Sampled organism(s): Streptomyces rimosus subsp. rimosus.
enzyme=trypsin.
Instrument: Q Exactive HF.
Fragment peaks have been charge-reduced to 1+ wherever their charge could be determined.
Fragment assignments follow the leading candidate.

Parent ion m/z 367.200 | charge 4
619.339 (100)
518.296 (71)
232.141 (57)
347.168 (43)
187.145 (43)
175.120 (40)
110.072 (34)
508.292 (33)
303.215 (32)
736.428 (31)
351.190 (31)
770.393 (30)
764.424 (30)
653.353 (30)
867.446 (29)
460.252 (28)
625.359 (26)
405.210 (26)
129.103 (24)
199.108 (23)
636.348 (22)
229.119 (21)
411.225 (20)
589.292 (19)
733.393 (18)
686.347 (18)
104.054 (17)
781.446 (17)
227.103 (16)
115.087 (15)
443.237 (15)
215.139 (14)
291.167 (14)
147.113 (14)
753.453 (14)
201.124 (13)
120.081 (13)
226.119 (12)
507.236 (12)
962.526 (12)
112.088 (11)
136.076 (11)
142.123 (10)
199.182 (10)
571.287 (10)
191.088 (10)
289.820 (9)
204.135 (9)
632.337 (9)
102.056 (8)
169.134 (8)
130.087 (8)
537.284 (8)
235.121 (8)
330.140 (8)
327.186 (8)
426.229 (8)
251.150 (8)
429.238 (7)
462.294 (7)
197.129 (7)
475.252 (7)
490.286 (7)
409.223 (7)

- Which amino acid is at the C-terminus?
  R, that is, arginine.

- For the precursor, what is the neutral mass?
  That works out to 1464.771 Da: (m/z − 1.00728) × 4.

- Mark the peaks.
  102.056 is imm. E, 110.072 is imm. H, 112.088 is imm. R-NH3, 175.120 is y1, 201.124 is a2, 229.119 is b2, 289.820 is y7(3+), 303.215 is y2, 411.225 is b4-H2O, 429.238 is b4, 619.339 is y11(2+), 733.393 is precursor(2+), 770.393 is y6, 867.446 is y7

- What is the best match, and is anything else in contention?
  - VEVTVAPSQHDKR	almost certain, 99%

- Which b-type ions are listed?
  b2 and b4.

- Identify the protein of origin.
  Oxidoreductase (SRIMR7_22680, A0ABY3Z624), residues 363 to 375.

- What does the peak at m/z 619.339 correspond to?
  m/z 619.339, ion y11(2+), the last 11 residues (VTVAPSQHDKR), charge 2+.